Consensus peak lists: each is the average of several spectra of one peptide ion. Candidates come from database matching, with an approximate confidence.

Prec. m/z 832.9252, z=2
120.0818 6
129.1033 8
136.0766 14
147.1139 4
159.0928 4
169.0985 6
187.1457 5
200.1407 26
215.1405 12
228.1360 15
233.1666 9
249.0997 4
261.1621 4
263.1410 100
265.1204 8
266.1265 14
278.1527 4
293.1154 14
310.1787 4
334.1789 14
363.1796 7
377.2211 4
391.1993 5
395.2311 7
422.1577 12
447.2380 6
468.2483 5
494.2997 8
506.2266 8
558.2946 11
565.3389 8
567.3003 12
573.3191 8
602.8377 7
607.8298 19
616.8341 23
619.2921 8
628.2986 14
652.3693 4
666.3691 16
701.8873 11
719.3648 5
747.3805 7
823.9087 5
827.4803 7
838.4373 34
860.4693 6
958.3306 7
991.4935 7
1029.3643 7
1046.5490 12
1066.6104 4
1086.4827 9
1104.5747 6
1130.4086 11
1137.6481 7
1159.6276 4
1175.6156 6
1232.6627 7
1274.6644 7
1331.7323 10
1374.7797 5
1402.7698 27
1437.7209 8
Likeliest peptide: NLYDIWLKGDHYK
Conf.: secure, 99%
Lower-ranked matches: none
Modified residues: none | Monoisotopic mass: 1663.8358 Da | Matched intensity: 20% | Backbone bonds with an ion: 8 of 12 | Source protein: Uronate isomerase (uxaC, P0A8G3) | Protein's organism: Escherichia coli | Order taken from the database: N1-L2, I5-W6, K8-D10
Fragment assignments:
120.0818 6 unknown
129.1033 8 y1-H2O
136.0766 14 Imm-Y
147.1139 4 y1
159.0928 4 Imm-W
169.0985 6 unknown
187.1457 5 unknown
200.1407 26 a2
215.1405 12 unknown
228.1360 15 b2
233.1666 9 unknown
249.0997 4 unknown
261.1621 4 unknown
263.1410 100 unknown
265.1204 8 unknown
266.1265 14 unknown
278.1527 4 unknown
293.1154 14 unknown
310.1787 4 y2
334.1789 14 unknown
363.1796 7 unknown
377.2211 4 unknown
391.1993 5 b3
395.2311 7 unknown
422.1577 12 unknown
447.2380 6 y3
468.2483 5 unknown
494.2997 8 unknown
506.2266 8 b4
558.2946 11 unknown
565.3389 8 unknown
567.3003 12 unknown
573.3191 8 unknown
602.8377 7 unknown
607.8298 19 unknown
616.8341 23 unknown
619.2921 8 unknown
628.2986 14 unknown
652.3693 4 unknown
666.3691 16 unknown
701.8873 11 unknown
719.3648 5 y11++
747.3805 7 y6
823.9087 5 precursor-H2O++
827.4803 7 unknown
838.4373 34 unknown
860.4693 6 y7
958.3306 7 unknown
991.4935 7 unknown
1029.3643 7 unknown
1046.5490 12 unknown
1066.6104 4 unknown
1086.4827 9 unknown
1104.5747 6 unknown
1130.4086 11 unknown
1137.6481 7 unknown
1159.6276 4 y9
1175.6156 6 unknown
1232.6627 7 unknown
1274.6644 7 y10
1331.7323 10 unknown
1374.7797 5 unknown
1402.7698 27 unknown
1437.7209 8 y11

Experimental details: The sample originates from Escherichia coli. For these spectra the fragmentation method was HCD.